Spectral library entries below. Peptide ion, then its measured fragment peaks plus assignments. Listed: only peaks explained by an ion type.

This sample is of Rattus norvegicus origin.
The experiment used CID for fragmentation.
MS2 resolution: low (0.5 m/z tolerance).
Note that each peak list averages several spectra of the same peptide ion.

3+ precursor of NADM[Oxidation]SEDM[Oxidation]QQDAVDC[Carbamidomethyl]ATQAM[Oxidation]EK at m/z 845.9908
productMz: 423.3 intensity: 31 annotation: y3+
productMz: 448.2 intensity: 9 annotation: b4+
productMz: 494.2 intensity: 64 annotation: y4+
productMz: 495.3 intensity: 13 annotation: y4+ isotope
productMz: 535.4 intensity: 14 annotation: y9++
productMz: 622.3 intensity: 28 annotation: y5+
productMz: 649.4 intensity: 12 annotation: b11++
productMz: 664.2 intensity: 20 annotation: b6+
productMz: 675.9 intensity: 20 annotation: b12-H2O++
productMz: 684.9 intensity: 59 annotation: b12++
productMz: 723.4 intensity: 55 annotation: y6+
productMz: 724.4 intensity: 13 annotation: y6+ isotope
productMz: 725.5 intensity: 19 annotation: b13-H2O++
productMz: 734.5 intensity: 63 annotation: b13++
productMz: 794.4 intensity: 24 annotation: y7+
productMz: 805.7 intensity: 10 annotation: y14++
productMz: 898.5 intensity: 11 annotation: b16-H2O++
productMz: 907.5 intensity: 21 annotation: b16++
productMz: 936.8 intensity: 22 annotation: y16++
productMz: 954.4 intensity: 19 annotation: y8+
productMz: 958.0 intensity: 25 annotation: b17++
productMz: 1012.9 intensity: 20 annotation: b18-H2O++
productMz: 1022.0 intensity: 30 annotation: b18++
productMz: 1045.2 intensity: 11 annotation: y18++
productMz: 1057.6 intensity: 100 annotation: b19++
productMz: 1069.3 intensity: 82 annotation: y9+
productMz: 1070.4 intensity: 34 annotation: y9+ isotope
productMz: 1131.1 intensity: 19 annotation: b20++
productMz: 1182.4 intensity: 13 annotation: b10+
productMz: 1183.3 intensity: 9 annotation: b10+ isotope
productMz: 1195.3 intensity: 13 annotation: b21++
productMz: 1368.4 intensity: 15 annotation: b12+
productMz: 1467.4 intensity: 27 annotation: b13+
productMz: 1468.4 intensity: 16 annotation: b13+ isotope
Probability: 99%

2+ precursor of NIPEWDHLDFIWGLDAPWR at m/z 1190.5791
productMz: 458.4 intensity: 7 annotation: y3+
productMz: 529.4 intensity: 39 annotation: y4+
productMz: 530.4 intensity: 9 annotation: y4+ isotope
productMz: 644.4 intensity: 6 annotation: y5+
productMz: 814.5 intensity: 16 annotation: y7+
productMz: 815.5 intensity: 7 annotation: y7+ isotope
productMz: 1000.5 intensity: 26 annotation: y8+
productMz: 1001.6 intensity: 11 annotation: y8+ isotope
productMz: 1005.5 intensity: 7 annotation: b8+
productMz: 1068.3 intensity: 14 annotation: y17-H2O++
productMz: 1077.1 intensity: 100 annotation: y17++
productMz: 1113.6 intensity: 8 annotation: y9+
productMz: 1114.4 intensity: 5 annotation: y9+ isotope
productMz: 1120.5 intensity: 11 annotation: b9+
productMz: 1121.4 intensity: 4 annotation: b9+ isotope
productMz: 1260.6 intensity: 19 annotation: y10+
productMz: 1261.6 intensity: 10 annotation: y10+ isotope
productMz: 1375.7 intensity: 15 annotation: y11+
productMz: 1376.8 intensity: 9 annotation: y11+ isotope
productMz: 1380.7 intensity: 12 annotation: b11+
productMz: 1381.8 intensity: 9 annotation: b11+ isotope
productMz: 1488.8 intensity: 7 annotation: y12+
productMz: 1489.9 intensity: 5 annotation: y12+ isotope
productMz: 1566.6 intensity: 8 annotation: b12+
productMz: 1625.8 intensity: 20 annotation: y13+
productMz: 1627.0 intensity: 14 annotation: y13+ isotope
productMz: 1736.7 intensity: 5 annotation: b14+
productMz: 1740.9 intensity: 6 annotation: y14+
productMz: 1741.9 intensity: 4 annotation: y14+ isotope
productMz: 1851.8 intensity: 20 annotation: b15+
productMz: 1922.9 intensity: 4 annotation: b16+
Probability: 99%

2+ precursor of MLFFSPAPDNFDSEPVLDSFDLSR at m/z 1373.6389
productMz: 724.4 intensity: 35 annotation: y6+
productMz: 725.4 intensity: 10 annotation: y6+ isotope
productMz: 776.4 intensity: 6 annotation: b7-H2O+
productMz: 794.4 intensity: 10 annotation: b7+
productMz: 839.4 intensity: 20 annotation: y7+
productMz: 840.5 intensity: 8 annotation: y7+ isotope
productMz: 952.5 intensity: 23 annotation: y8+
productMz: 953.4 intensity: 9 annotation: y8+ isotope
productMz: 977.2 intensity: 14 annotation: y17++
productMz: 1061.2 intensity: 70 annotation: y19++
productMz: 1104.7 intensity: 51 annotation: y20++
productMz: 1148.5 intensity: 100 annotation: y10+
productMz: 1149.5 intensity: 47 annotation: y10+ isotope
productMz: 1169.1 intensity: 8 annotation: y21-H2O++
productMz: 1178.3 intensity: 17 annotation: y21++
productMz: 1251.7 intensity: 20 annotation: y22++
productMz: 1267.4 intensity: 11 annotation: b11+
productMz: 1268.5 intensity: 9 annotation: b11+ isotope
productMz: 1277.6 intensity: 9 annotation: y11+
productMz: 1278.5 intensity: 6 annotation: y11+ isotope
productMz: 1346.5 intensity: 7 annotation: y12-H2O+
productMz: 1479.6 intensity: 14 annotation: y13+
productMz: 1480.6 intensity: 9 annotation: y13+ isotope
productMz: 1580.5 intensity: 14 annotation: b14-H2O+
productMz: 1581.5 intensity: 12 annotation: b14-H2O+ isotope
productMz: 1598.4 intensity: 23 annotation: b14+
productMz: 1599.6 intensity: 19 annotation: b14+ isotope
productMz: 1626.8 intensity: 11 annotation: y14+
productMz: 1740.5 intensity: 14 annotation: y15+
productMz: 1741.6 intensity: 10 annotation: y15+ isotope
productMz: 1794.7 intensity: 8 annotation: b16+
productMz: 1795.6 intensity: 6 annotation: b16+ isotope
productMz: 1907.7 intensity: 8 annotation: b17+
productMz: 1934.9 intensity: 6 annotation: y17-H2O+
productMz: 1952.8 intensity: 65 annotation: y17+
productMz: 1953.8 intensity: 50 annotation: y17+ isotope
Probability: 99%

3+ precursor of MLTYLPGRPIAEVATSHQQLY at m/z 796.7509
productMz: 295.2 intensity: 3 annotation: y2+
productMz: 604.3 intensity: 2 annotation: b5-H2O+
productMz: 622.3 intensity: 5 annotation: b5+
productMz: 623.3 intensity: 1 annotation: b5+ isotope
productMz: 699.0 intensity: 31 annotation: b19+++
productMz: 721.6 intensity: 5 annotation: b13++
productMz: 730.6 intensity: 17 annotation: b20-H2O+++
productMz: 736.7 intensity: 78 annotation: b20+++
productMz: 884.2 intensity: 24 annotation: y16++
productMz: 919.6 intensity: 3 annotation: b17++
productMz: 983.8 intensity: 5 annotation: b18++
productMz: 1022.2 intensity: 2 annotation: y18++
productMz: 1047.8 intensity: 100 annotation: b19++
productMz: 1072.8 intensity: 6 annotation: y19++
productMz: 1104.3 intensity: 92 annotation: b20++
Probability: 99%

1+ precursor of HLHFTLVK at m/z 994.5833
productMz: 731.4 intensity: 18 annotation: b6-H2O+
productMz: 732.5 intensity: 3 annotation: b6-H2O+ isotope
productMz: 744.5 intensity: 25 annotation: y6+
productMz: 745.4 intensity: 4 annotation: y6+ isotope
productMz: 749.3 intensity: 38 annotation: b6+
productMz: 750.3 intensity: 9 annotation: b6+ isotope
productMz: 820.5 intensity: 11 annotation: a7+
productMz: 830.4 intensity: 25 annotation: b7-H2O+
productMz: 831.5 intensity: 4 annotation: b7-H2O+ isotope
productMz: 848.4 intensity: 100 annotation: b7+
productMz: 849.5 intensity: 17 annotation: b7+ isotope
productMz: 976.4 intensity: 39 annotation: p-H2O+
Probability: 99%

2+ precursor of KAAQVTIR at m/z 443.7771
productMz: 175.1 intensity: 5 annotation: y1+
productMz: 183.1 intensity: 4 annotation: b2-NH3+
productMz: 382.2 intensity: 5 annotation: b4-NH3+
productMz: 389.3 intensity: 12 annotation: y3+
productMz: 390.4 intensity: 2 annotation: y3+ isotope
productMz: 481.3 intensity: 3 annotation: b5-NH3+
productMz: 488.3 intensity: 16 annotation: y4+
productMz: 616.4 intensity: 14 annotation: y5+
productMz: 617.5 intensity: 3 annotation: y5+ isotope
productMz: 687.4 intensity: 56 annotation: y6+
productMz: 688.5 intensity: 12 annotation: y6+ isotope
productMz: 712.4 intensity: 7 annotation: b7+
productMz: 713.5 intensity: 2 annotation: b7+ isotope
productMz: 758.4 intensity: 100 annotation: y7+
productMz: 759.6 intensity: 26 annotation: y7+ isotope
Probability: 99%